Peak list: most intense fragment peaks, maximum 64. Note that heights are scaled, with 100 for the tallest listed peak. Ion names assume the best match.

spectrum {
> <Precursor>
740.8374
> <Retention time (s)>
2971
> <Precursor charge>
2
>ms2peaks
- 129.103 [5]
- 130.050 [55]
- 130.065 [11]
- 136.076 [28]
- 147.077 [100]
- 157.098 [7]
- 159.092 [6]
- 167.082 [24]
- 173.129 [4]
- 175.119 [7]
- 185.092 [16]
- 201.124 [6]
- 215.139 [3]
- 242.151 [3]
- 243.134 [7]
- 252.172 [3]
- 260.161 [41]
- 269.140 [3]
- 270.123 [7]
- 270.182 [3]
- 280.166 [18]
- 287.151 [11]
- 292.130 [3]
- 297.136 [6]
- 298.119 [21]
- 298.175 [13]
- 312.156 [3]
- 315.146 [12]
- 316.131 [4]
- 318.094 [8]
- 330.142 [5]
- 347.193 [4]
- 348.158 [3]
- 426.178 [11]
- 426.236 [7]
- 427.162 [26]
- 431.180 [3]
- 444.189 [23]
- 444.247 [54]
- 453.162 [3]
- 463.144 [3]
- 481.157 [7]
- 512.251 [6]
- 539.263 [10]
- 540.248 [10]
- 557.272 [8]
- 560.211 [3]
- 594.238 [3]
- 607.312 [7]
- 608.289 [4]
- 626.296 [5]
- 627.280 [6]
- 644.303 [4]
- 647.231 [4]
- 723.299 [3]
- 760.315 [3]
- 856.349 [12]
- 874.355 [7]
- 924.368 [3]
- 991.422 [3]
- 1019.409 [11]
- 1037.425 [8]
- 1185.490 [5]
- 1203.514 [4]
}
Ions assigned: 147.077 (y1) | 260.161 (y2) | 347.193 (y3) | 444.247 (y4) | 607.312 (y5) | 315.146 (b2) | 444.189 (b3) | 557.272 (b4) | 644.303 (b5) | 874.355 (b7) | 1037.425 (b8) | 130.050 (y1-NH3) | 242.151 (y2-H2O) | 243.134 (y2-NH3) | 426.236 (y4-H2O) | 297.136 (b2-H2O) | 298.119 (b2-NH3) | 426.178 (b3-H2O) | 427.162 (b3-NH3) | 539.263 (b4-H2O) | 540.248 (b4-NH3) | 626.296 (b5-H2O) | 627.280 (b5-NH3) | 856.349 (b7-H2O) | 1019.409 (b8-H2O) | 1203.514 (b10-H2O) | 287.151 (a2) | 157.098 (internal PS-CO) | 167.082 (internal PS-H2O) | 173.129 (internal IS-CO) | 185.092 (internal PS) | 201.124 (internal IS) | 280.166 (internal PSL-H2O) | 298.175 (internal PSL) | 316.131 (internal WE) | 318.094 (internal SDD) | 348.158 (internal YPS) | 431.180 (internal ISDD) | 481.157 (internal SDDY) | 136.076 (imm(Y)) | 159.092 (imm(W))
Likeliest peptide: QWEISDDYPSLQ
ID confidence: 99%
Mods: none; Bond coverage: 9 of 11; Source protein: Beta-crystallin A3 (CRYBA1, P05813); Protein positions: 138-149; Protein's organism: Homo sapiens; Peptide ends: one end was not made by the enzyme

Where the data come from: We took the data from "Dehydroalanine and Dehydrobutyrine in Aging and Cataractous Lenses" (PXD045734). The sample comes from Homo sapiens. The sample: material: lens fiber cells; extract: urea-insoluble fraction; lens region: outer nucleus. Proteolysis: trypsin. Fragment spectra were generated by HCD and measured on Q Exactive.